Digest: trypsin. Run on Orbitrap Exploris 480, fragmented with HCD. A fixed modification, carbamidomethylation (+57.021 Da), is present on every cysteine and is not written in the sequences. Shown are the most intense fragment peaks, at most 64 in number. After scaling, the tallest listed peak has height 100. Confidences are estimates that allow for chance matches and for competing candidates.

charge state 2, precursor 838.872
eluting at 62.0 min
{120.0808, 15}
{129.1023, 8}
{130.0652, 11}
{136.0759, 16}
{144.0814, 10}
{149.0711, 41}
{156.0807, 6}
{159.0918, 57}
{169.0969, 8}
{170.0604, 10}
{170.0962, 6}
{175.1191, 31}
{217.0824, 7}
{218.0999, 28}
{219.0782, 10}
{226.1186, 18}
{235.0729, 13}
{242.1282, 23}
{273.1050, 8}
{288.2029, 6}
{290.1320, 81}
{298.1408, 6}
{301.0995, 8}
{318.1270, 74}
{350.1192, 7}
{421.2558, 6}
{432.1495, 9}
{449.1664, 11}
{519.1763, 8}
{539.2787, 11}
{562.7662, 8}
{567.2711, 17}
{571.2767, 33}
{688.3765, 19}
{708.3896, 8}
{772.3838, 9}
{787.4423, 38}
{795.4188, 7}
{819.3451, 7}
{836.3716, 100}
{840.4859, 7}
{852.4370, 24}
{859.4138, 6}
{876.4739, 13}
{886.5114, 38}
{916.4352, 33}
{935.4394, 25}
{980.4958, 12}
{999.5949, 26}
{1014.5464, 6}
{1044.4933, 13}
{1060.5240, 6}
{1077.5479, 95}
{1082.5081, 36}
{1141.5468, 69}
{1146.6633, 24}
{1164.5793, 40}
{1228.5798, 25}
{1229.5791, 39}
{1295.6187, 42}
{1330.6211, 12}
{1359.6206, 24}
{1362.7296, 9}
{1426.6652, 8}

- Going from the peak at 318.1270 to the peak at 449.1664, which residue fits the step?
  Between the peaks lies a gap of 131.0394, matching methionine (M), for which the residue mass is 131.0405.

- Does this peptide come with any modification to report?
  No.

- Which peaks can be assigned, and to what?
  175.12 [y1 +R], 772.38 [y6], 859.41 [y7 +S], 916.44 [y8 +G], 1044.49 [y9 +Q], 1141.55 [y10 +P], 571.28 [y10(2+)], 1228.58 [y11 +S], 1359.62 [y12 +M], 318.13 [b2 +WM], 449.17 [b3 +M], 562.77 [y10-NH3(2+)], 290.13 [a2], 350.12 [internal-MMS], 120.08 [F immonium], 136.08 [Y immonium], 159.09 [W immonium]

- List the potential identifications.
  * WMMSPQGSGFMYVR, probability 0.99
Probably mixed in: M(ox)SNTFFVPGDMNFR [z=2] - 235.07 [b2], 567.27 [y4], 836.37 [y7], 935.44 [y8], 1082.51 [y9], 1229.58 [y10], 1330.62 [y11]